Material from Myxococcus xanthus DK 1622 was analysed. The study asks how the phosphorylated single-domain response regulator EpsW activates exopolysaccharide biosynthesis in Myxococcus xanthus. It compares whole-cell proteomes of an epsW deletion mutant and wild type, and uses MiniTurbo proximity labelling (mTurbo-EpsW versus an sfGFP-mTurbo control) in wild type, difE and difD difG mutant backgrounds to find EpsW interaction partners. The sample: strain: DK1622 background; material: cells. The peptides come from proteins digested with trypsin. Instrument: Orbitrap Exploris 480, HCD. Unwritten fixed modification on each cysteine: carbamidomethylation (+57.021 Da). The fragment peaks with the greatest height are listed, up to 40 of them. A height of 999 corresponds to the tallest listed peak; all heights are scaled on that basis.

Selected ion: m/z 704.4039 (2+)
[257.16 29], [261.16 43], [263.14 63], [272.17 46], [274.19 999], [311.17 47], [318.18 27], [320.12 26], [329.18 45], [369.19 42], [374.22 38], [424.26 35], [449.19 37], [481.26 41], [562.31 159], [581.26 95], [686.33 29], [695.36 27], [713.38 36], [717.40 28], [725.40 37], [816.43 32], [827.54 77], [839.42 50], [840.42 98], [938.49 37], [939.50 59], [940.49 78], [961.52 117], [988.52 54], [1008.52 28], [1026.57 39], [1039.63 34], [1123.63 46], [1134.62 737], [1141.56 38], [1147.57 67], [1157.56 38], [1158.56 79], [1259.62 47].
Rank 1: (pyro)-QTRPDLVLLDVR (probable)
PTMs: cyclisation to pyroglutamate on the N-terminus; Molecular formula: C62H106N18O19; Monoisotopic mass: 1406.7882 Da; Error: +3.6 ppm; Source protein: Response regulator FrzZ (frzZ, Q1D4V4); Location: 211-222; Species: Myxococcus xanthus; Precursor neutral mass: 1406.793 Da; Order not fixed by the main ion series: Q1-R3, P4-D5, L6-D10, V11-R12
Annotation: 274.19 (y2), 1134.62 (b10), 581.26 (b5), 827.54 (y7), 369.19 (b3), 1039.63 (y9), 257.16 (y2-17)